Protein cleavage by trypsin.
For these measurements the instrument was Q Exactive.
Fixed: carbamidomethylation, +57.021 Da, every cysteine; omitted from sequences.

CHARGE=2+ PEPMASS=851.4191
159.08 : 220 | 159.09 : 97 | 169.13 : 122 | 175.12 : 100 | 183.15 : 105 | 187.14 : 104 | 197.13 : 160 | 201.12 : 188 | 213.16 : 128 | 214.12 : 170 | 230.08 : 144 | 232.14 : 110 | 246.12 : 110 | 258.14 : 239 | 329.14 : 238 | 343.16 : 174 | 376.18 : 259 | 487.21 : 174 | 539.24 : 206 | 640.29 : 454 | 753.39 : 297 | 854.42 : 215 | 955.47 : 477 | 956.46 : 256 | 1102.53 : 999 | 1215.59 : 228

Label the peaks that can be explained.
y3 +NDK at 376.18, y4 +Y at 539.24, y5 +T at 640.29, y7 +TL at 854.42, y8 +T at 955.47, y9 +F at 1102.53, b2 +SA at 159.08, b3 +V at 258.14, b5 +ND at 487.21, internal VN at 214.12, internal ND at 230.08, internal VND at 329.14, internal NDI at 343.16

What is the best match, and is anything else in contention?
1. SAVNDIFTTLTYNDK | 0.99